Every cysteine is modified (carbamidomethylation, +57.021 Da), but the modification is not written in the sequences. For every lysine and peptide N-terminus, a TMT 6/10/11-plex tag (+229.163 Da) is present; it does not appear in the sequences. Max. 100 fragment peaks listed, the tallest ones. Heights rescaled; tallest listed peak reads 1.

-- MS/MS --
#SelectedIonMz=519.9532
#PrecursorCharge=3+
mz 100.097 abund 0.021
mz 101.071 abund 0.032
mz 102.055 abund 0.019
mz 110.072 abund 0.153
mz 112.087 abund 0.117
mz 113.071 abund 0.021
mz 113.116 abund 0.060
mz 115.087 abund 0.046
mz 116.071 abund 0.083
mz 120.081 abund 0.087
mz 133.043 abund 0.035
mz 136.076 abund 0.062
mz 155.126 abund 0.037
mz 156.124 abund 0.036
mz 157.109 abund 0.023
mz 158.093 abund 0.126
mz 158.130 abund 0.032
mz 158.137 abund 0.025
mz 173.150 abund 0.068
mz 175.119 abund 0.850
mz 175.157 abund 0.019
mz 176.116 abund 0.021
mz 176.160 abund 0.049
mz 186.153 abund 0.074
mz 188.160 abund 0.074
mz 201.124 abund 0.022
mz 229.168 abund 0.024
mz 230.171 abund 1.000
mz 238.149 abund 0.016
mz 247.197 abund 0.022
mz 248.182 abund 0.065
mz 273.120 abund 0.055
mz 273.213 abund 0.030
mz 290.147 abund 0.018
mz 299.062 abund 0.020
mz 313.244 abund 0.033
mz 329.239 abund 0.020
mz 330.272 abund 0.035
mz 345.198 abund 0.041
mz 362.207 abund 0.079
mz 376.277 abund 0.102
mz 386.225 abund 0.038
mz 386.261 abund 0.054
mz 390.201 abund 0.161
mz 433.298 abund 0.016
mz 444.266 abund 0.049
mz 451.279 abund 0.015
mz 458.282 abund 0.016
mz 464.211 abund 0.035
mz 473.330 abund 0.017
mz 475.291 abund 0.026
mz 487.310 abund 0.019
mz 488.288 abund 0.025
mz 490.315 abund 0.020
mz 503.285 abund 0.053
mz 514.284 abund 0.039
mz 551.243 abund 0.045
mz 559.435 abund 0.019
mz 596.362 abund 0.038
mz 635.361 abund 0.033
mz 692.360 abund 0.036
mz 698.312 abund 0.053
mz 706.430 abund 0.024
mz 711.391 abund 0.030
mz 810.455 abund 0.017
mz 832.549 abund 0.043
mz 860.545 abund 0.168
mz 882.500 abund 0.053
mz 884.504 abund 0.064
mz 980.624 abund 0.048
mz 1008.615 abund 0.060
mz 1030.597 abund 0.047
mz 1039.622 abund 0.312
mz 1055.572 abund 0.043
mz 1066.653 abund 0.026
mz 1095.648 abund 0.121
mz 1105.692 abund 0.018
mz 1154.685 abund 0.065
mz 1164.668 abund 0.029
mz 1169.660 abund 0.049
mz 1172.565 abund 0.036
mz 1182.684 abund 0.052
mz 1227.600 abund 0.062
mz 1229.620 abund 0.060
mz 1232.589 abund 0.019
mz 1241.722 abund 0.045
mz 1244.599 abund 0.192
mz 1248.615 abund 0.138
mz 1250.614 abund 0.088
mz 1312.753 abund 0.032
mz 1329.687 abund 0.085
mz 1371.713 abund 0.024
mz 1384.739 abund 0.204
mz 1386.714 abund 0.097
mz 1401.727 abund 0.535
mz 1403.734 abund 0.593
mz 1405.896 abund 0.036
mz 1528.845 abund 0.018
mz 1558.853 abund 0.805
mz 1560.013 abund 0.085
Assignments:
  175.119 y1
  290.147 y2
  464.211 y4
  551.243 y5
  698.312 y6
  1055.572 y7
  390.201 b1
  503.285 b2
  860.545 b3
  157.109 y1-H2O
  158.093 y1-NH3
  273.120 y2-NH3
  362.207 a1
  475.291 a2
  832.549 a3
  514.284 precursor-NH3(3+)
  112.087 imm. R-NH3
  120.081 imm. F
  133.043 imm. C(cam)
  230.171 cleaved tag
Call: CIKFSSSDR
How sure: 99%
PTMs: only the fixed ones
Monoisotopic mass: 1556.8387 Da
Explained intensity: 34%
Bond coverage: 7 of 8
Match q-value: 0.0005
From protein: Transcription elongation regulator 1 (TCERG1, O14776)
Position in protein: 990-998
Measured neutral mass: 1556.838 Da
Order not shown by the fragments: none

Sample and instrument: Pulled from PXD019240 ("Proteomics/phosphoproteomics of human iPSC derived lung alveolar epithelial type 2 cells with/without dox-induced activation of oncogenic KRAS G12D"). Source organism: Homo sapiens. Sample conditions: strain: iPSC line with NKX2-1 GFP and SFTPC tdTomato reporters; material: iPSC-derived alveolar epithelial type 2 cells; genotype: doxycycline-inducible KRAS G12D in AAVS1; extract: whole proteome; tmt mix: doxycycline vs vehicle. Digest: trypsin. The spectra were recorded on Q Exactive HF-X. These are deconvoluted peaks, so an ion of higher charge, the precursor included, can appear at its 1+ m/z.